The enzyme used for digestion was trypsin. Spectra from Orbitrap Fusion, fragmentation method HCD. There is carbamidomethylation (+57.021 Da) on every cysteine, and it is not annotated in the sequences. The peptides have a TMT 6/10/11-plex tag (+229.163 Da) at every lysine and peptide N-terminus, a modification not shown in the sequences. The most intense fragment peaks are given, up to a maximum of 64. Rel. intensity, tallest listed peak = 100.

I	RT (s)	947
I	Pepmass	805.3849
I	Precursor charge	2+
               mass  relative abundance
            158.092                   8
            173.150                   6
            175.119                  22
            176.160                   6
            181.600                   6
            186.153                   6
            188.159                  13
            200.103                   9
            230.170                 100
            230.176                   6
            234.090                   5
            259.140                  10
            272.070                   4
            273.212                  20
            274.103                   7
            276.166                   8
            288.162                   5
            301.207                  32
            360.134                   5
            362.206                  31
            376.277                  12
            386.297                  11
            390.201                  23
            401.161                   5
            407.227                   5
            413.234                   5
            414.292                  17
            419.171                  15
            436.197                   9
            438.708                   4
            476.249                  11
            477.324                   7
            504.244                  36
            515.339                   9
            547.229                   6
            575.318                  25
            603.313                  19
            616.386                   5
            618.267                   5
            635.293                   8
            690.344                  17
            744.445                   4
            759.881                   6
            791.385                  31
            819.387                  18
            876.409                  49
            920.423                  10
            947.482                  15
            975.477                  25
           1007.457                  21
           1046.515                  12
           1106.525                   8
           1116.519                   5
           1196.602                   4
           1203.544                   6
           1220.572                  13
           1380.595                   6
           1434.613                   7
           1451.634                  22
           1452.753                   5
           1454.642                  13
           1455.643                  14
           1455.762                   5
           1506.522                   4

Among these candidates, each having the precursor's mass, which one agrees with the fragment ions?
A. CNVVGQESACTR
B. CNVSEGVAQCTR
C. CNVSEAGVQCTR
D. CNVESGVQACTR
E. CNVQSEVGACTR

B. Number of matched b and y ions: 9 for A, 17 for B, 14 for C, 14 for D and 10 for E.

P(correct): 99%
Ion assignments: 230.17 is intact tag | 876.41 is b6 | 504.24 is b2 | 791.39 is y7 | 362.21 is a1 | 975.48 is b7 | 575.32 is a3 | 390.20 is b1 | 175.12 is y1 | 1007.46 is y9 | 603.31 is b3 | 819.39 is b5 | 690.34 is b4 | 947.48 is a7 | 419.17 is y3-NH3 | 1220.57 is y11 | 1046.52 is b8 | 476.25 is a2 | 259.14 is y2-NH3 | 920.42 is y8 | 436.20 is y3 | 200.10 is int(AQ) | 276.17 is y2 | 158.09 is y1-NH3 | 635.29 is y5 | 1106.53 is y10 | 274.10 is int(SEG) | 1203.54 is y11-NH3 | 547.23 is y4-NH3 | 360.13 is int(AQC) | 618.27 is y5-NH3